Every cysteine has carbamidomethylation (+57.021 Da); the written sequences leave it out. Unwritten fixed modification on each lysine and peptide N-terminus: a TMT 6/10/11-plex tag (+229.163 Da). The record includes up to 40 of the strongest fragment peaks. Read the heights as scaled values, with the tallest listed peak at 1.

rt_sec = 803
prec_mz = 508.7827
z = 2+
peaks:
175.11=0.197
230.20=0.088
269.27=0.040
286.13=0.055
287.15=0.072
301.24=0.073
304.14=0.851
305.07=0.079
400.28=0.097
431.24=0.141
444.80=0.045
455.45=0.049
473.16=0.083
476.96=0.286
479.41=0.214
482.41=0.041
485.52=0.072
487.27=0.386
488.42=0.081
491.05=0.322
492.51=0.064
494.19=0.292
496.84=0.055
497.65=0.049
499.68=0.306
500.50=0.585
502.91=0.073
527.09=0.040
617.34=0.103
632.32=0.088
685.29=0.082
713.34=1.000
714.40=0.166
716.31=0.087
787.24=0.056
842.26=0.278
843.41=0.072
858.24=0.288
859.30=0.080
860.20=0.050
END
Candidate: AVSPEER (prob. 0.95)
Monoisotopic mass: 1015.5501 Da
Mass error: +0.7 ppm
From protein: Aquaporin-8 (AQP8, O94778)
Location: 130-136
Organism: Homo sapiens
Neutral mass: 1015.551 Da
Order taken from the database: P4-E5
Ion assignments:
175.11,y1
286.13,y2-H2O
287.15,y2-NH3
301.24,b1
304.14,y2
400.28,b2
487.27,b3
488.42,b3 isotope
499.68,prec-H2O++
617.34,y5
713.34,b5
714.40,b5 isotope
716.31,y6

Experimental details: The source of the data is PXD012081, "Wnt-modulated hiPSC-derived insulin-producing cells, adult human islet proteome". Sample source (organism): Homo sapiens. Digestion was done with trypsin. Run on Orbitrap Fusion, fragmented with CID. Expect fragment mass errors of up to 0.5 m/z.